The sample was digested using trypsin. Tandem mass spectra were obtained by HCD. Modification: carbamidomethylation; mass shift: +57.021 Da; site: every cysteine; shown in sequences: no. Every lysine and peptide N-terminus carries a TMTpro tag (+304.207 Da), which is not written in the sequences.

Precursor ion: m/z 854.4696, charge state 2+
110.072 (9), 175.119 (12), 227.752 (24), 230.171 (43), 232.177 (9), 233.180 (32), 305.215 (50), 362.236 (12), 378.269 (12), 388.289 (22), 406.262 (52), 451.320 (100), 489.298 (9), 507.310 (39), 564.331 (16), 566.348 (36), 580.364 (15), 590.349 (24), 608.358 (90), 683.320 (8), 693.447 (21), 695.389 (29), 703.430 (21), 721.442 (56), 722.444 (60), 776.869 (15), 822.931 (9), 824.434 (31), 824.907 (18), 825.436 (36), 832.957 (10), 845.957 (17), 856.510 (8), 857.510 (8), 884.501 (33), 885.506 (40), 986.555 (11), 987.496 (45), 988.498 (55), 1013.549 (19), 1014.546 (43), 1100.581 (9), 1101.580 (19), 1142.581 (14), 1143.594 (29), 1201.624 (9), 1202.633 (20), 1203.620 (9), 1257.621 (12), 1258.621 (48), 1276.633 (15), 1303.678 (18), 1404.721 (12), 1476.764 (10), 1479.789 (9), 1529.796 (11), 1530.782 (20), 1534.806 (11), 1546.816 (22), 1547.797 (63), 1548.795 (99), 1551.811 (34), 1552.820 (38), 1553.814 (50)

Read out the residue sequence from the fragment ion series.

Precursor m/z = 854.4696, charge = 2+, neutral mass = 1706.925 Da.

Take water plus a proton (19.018) as the start and read the y series from the C-terminus:
y1 451.320: +432.302 = K(+304.21)
y2 566.348: +115.028 = D
y3 695.389: +129.041 = E
y4 824.434: +129.045 = E
y5 987.496: +163.062 = Y
y6 1100.581: +113.085 = L/I
y7 1201.624: +101.043 = T
From the end of the y ladder to the whole peptide (MH+): 506.31 = a gap consistent with T + T, after taking off the terminal +304.21

Here is the b series, read from the N-terminus and starting from a proton (1.007):
b1 406.262: +405.255 = T with the terminal +304.21
b2 507.310: +101.048 = T
b3 608.358: +101.048 = T
b4 721.442: +113.084 = L/I
b5 884.501: +163.059 = Y
b6 1013.549: +129.048 = E
b7 1142.581: +129.032 = E
b8 1257.621: +115.040 = D
The gap from the last b ion to the whole peptide (MH+, less water) is 432.30, which corresponds to K(+304.21)

Matched to TTTIYEEDK, 1706.922 Da calc. The steps do not tell L from I, so the letters chosen there are not shown by the ladders.

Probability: 99%
Fragment assignments: 305.215 -> tag ion; 378.269 -> a1; 406.262 -> b1; 451.320 -> y1; 489.298 -> b2-18; 507.310 -> b2; 566.348 -> y2; 580.364 -> a3; 590.349 -> b3-18; 608.358 -> b3; 693.447 -> a4; 695.389 -> y3; 703.430 -> b4-18; 721.442 -> b4; 824.434 -> y4; 845.957 -> parent-17^2; 856.510 -> a5; 857.510 -> a5 isotope; 884.501 -> b5; 987.496 -> y5; 988.498 -> y5 isotope; 1013.549 -> b6; 1100.581 -> y6; 1142.581 -> b7; 1201.624 -> y7; 1257.621 -> b8